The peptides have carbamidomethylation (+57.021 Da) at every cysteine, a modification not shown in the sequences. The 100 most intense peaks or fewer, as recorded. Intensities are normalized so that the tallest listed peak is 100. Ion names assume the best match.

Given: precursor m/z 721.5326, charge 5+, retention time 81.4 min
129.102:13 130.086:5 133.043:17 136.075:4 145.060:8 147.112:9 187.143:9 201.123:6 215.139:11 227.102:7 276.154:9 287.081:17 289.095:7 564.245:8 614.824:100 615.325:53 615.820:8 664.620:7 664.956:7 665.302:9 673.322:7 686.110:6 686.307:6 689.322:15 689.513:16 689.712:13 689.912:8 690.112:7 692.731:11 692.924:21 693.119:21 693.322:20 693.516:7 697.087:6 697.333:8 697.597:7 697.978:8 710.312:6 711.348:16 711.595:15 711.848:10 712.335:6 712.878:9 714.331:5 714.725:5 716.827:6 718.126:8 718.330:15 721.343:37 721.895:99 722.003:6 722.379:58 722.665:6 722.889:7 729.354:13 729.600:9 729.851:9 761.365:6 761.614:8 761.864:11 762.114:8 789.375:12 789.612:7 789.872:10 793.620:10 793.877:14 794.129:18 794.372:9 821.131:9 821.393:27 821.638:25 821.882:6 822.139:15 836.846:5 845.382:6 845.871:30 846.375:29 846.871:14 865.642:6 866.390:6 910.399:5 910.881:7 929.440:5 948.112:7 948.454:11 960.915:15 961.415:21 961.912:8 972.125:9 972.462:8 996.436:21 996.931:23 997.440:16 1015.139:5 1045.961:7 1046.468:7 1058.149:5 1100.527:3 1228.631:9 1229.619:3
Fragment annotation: 129.102 (y1-H2O); 130.086 (y1-NH3); 133.043 (immonium C(cam)); 145.060 (b2); 147.112 (y1); 276.154 (y2); 287.081 (b3-H2O); 564.245 (y14(3+)); 664.620 (y17(3+)); 664.956 (y17(3+) 13C); 718.126 (parent-NH3(5+)); 718.330 (parent-NH3(5+) 13C); 836.846 (y14-H2O(2+)); 845.871 (y14(2+)); 846.375 (y14(2+) 13C); 846.871 (y14(2+) 13C2); 910.399 (y15(2+)); 948.112 (y26(3+)); 948.454 (y26(3+) 13C); 960.915 (y16(2+)); 961.415 (y16(2+) 13C); 961.912 (y16(2+) 13C2); 996.436 (y17(2+)); 996.931 (y17(2+) 13C); 997.440 (y17(2+) 13C2); 1045.961 (y18(2+)); 1046.468 (y18(2+) 13C); 1100.527 (y30(3+))
Potential peptides: {"GSCQEEAGPVRTAGLVATEPARGQCEDKDEEEK": "90%"}
Mods: only the fixed ones
Formula: C144H235N45O59S2
Precursor error: +1.5 ppm
Explained intensity: 26%
Protein match: Calpain-15 (CAPN15, O75808)
Position in protein: 99-131
Order taken from the database: G1-S2, Q4-A7, G8-L15, P20-E31

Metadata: The sample originates from Homo sapiens. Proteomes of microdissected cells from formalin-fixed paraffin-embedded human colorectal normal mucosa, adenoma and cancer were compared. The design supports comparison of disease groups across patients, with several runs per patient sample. Conditions of this sample: material: colorectal tissue, microdissected cells (FFPE); clinical group: adenoma. The proteins had been digested by trypsin. Note that fragmentation was by HCD.